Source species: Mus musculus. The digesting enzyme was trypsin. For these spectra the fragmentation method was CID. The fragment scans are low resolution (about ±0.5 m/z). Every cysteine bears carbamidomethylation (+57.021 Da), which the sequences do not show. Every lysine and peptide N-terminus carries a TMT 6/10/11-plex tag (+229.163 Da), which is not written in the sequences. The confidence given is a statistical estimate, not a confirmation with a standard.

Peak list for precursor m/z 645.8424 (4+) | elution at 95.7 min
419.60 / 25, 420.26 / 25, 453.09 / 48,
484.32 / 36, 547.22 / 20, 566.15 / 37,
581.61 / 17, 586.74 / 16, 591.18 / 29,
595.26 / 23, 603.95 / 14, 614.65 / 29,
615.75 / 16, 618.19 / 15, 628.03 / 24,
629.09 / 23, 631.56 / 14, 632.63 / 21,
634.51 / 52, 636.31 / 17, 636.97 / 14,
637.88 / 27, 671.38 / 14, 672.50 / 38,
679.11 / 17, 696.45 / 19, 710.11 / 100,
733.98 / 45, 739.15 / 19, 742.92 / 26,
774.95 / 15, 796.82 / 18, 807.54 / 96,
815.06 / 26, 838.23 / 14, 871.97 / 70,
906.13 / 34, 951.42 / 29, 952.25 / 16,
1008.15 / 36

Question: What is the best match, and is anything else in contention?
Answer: SLPPDVEFNRPFLCILYDR (confidence 99%)

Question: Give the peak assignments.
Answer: y3 at 453.09, y4 at 566.15, y5 at 679.11, y11++ at 733.98, y12++ at 807.54, y13++ at 871.97, b5 at 739.15, b6 at 838.23, b12++ at 815.06, b14++ at 951.42, b15++ at 1008.15, b9++ or y14+++ at 614.65

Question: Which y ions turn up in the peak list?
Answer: y3, y4, y5, y11, y12 and y13.

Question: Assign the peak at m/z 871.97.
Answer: The peak at m/z 871.97 is y13++: the last 13 residues (EFNRPFLCILYDR), charge 2+.